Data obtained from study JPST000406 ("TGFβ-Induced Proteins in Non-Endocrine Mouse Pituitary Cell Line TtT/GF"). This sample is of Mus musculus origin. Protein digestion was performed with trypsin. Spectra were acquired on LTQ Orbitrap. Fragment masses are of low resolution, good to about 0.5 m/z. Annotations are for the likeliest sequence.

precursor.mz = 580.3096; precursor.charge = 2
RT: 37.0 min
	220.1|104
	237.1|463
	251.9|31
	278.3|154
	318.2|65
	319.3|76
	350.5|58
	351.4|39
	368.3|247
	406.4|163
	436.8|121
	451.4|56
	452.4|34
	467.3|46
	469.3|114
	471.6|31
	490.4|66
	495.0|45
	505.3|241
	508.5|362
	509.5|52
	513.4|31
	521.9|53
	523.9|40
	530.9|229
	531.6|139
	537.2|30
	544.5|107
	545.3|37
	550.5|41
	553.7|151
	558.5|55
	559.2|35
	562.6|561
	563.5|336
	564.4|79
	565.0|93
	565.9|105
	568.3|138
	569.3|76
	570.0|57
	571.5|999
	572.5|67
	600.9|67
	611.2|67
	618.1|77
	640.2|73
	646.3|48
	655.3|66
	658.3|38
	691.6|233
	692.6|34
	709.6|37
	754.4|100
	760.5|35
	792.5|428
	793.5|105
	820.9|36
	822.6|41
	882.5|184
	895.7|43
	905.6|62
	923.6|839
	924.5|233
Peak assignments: y2 +PR(+6) at 278.3, y3 +Q at 406.4, y4 +V at 505.3, y5 +W at 691.6, y6 +T at 792.5, y7 +M at 923.6, y8++ +H at 530.9, b2 +VH at 237.1, b3 +M at 368.3, b4 +T at 469.3, b6 +WV at 754.4, b7 +Q at 882.5, y7-H2O at 905.6, b4-H2O at 451.4, precursor-H2O++ at 571.5, y5 13C at 692.6, y6 13C at 793.5, y7 13C at 924.5
Likeliest peptide: VHMTWVQPR(+6), 0.99
PTMs: a heavy SILAC label on R9 | Backbone bonds with an ion: 7 of 8 | Taxon: Mus musculus | Measured neutral mass: 1158.605 Da